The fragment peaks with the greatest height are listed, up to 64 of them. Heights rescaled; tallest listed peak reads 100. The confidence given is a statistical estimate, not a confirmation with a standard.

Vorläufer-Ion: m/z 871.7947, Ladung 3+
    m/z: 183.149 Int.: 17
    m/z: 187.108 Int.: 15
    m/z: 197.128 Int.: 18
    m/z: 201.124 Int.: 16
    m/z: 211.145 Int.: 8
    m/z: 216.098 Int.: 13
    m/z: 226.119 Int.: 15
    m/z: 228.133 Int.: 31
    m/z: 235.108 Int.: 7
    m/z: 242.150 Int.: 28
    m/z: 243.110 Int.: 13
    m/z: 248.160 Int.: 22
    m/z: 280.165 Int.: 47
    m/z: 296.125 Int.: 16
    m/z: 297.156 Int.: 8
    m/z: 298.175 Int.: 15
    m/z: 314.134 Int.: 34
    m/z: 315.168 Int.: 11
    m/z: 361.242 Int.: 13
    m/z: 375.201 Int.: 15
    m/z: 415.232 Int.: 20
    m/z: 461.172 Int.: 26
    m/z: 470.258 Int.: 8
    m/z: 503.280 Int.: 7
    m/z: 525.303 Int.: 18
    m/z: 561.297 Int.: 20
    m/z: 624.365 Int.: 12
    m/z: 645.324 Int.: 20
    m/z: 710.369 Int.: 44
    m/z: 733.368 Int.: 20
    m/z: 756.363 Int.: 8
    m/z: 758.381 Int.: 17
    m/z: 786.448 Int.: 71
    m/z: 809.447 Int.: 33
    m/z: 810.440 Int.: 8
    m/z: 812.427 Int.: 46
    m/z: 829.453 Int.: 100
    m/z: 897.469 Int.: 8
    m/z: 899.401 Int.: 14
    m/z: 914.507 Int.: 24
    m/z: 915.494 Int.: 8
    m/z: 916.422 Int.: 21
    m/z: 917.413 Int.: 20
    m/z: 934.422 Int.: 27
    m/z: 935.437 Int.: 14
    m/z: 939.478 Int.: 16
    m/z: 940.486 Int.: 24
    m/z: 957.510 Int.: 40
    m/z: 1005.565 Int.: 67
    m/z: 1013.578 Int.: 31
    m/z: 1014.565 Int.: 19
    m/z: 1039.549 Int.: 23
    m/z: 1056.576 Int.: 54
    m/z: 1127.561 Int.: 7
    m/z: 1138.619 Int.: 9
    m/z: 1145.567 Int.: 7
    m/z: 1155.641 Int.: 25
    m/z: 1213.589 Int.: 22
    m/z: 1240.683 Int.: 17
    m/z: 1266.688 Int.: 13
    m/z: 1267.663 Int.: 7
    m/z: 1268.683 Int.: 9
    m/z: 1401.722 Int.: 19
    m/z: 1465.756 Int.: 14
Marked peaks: 216.098 is internal GGT | 242.150 is b2 | 243.110 is internal QGG | 280.165 is internal PLS-H2O | 297.156 is internal SVQ-H2O | 298.175 is internal PLS | 315.168 is internal SVQ | 375.201 is y3 | 415.232 is y7^2 | 470.258 is y8-H2O^2 | 525.303 is internal PLSVQ | 561.297 is y5 | 812.427 is y7-NH3 | 829.453 is y7 | 916.422 is b9-H2O | 917.413 is b9-NH3 | 934.422 is b9 | 940.486 is y8-NH3 | 957.510 is y8 | 1039.549 is y9-NH3 | 1056.576 is y9 | 1138.619 is y10-NH3 | 1155.641 is y10 | 1213.589 is b12-H2O | 1266.688 is y11-NH3
First choice: LQGGTDFNTPLSVQVVQPK[Carbamyl]SVAER
ID confidence: weak, 40%

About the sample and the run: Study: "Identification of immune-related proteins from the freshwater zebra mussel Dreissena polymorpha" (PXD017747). Species sampled: Dreissena polymorpha. The digestion used trypsin. Measurements were performed with Q Exactive HF as the instrument.